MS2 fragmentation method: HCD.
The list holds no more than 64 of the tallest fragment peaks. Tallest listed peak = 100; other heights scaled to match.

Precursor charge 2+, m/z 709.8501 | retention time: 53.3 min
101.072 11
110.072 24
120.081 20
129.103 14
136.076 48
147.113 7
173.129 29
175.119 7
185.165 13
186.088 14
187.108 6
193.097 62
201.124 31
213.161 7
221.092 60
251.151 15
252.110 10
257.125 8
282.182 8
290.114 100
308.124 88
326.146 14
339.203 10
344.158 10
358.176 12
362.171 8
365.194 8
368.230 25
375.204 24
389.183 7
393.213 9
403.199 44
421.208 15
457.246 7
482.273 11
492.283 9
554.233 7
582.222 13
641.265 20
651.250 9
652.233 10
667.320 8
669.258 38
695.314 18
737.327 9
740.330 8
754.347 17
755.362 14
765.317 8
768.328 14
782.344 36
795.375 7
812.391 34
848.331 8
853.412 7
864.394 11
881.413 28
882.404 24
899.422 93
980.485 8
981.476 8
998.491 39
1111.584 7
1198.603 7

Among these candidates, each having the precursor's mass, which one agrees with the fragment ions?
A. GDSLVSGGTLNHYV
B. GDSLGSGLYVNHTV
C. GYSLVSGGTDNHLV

C

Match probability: 99%
Assigned peaks:
368.230 y3
482.273 y4
755.362 y7
812.391 y8
899.422 y9
998.491 y10
1111.584 y11
1198.603 y12
221.092 b2
308.124 b3
421.208 b4
213.161 y2-H2O
881.413 y9-H2O
882.404 y9-NH3
980.485 y10-H2O
290.114 b3-H2O
403.199 b4-H2O
193.097 a2
393.213 a4
173.129 internal SL-CO
187.108 internal VS
201.124 internal SL
251.151 internal HL
252.110 internal NH
365.194 internal NHL
110.072 imm H
136.076 imm Y